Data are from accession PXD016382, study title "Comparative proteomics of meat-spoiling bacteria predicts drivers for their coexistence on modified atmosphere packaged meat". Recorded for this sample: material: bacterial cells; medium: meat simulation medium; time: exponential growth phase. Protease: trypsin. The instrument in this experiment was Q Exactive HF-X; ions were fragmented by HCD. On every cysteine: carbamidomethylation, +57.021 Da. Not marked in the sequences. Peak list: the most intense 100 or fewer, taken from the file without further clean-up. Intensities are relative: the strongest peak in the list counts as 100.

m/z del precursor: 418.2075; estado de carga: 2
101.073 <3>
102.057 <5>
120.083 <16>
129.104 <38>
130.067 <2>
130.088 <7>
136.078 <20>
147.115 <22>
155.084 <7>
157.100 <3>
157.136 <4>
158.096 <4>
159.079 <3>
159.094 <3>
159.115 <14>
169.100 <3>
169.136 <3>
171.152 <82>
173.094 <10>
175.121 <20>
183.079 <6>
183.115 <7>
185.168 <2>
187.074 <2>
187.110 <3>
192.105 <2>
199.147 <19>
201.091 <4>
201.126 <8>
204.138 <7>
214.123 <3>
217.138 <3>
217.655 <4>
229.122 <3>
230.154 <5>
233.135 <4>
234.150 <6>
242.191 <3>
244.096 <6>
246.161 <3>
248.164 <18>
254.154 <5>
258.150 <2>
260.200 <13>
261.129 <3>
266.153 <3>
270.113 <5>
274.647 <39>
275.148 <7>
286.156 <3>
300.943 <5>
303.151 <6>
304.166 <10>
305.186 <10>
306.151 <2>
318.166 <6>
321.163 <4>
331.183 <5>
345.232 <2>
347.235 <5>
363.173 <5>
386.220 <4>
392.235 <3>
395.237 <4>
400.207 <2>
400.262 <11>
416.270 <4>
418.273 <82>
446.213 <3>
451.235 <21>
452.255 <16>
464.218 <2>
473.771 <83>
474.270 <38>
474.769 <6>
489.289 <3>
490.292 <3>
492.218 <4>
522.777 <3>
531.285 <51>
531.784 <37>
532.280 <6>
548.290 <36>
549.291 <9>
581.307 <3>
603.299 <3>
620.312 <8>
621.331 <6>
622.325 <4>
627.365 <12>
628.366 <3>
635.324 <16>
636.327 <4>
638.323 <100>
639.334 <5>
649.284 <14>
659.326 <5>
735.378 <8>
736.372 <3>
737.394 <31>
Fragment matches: 175.121 -> y1, 304.166 -> y2, 451.235 -> y3, 548.290 -> y4, 274.647 -> y4++, 635.324 -> y5, 318.166 -> y5++, 201.091 -> b2, 158.096 -> y1-NH3, 286.156 -> y2-H2O, 183.079 -> b2-H2O, 270.113 -> b3-H2O, 102.057 -> a1, 173.094 -> a2, 120.083 -> imm. F, 275.148 -> y4++ isotope, 549.291 -> y4 isotope, 636.327 -> y5 isotope
Candidates, best first:
  EASPFER - 0.98
PTMs: none
Chemical formula: C36H54N10O13
Calculated monoisotopic mass: 834.3872 Da
Cleavages seen: 5 of 6
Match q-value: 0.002
Species: Carnobacterium maltaromaticum
Residues whose order the peaks leave open: E1-A2
Probable co-eluting peptide: VVGEGFTK, 2+, precursor 418.74. Ions: 147.115 -> y1, 199.147 -> b2, 248.164 -> y2, 395.237 -> y3, 452.255 -> y4, 638.323 -> y6, 737.394 -> y7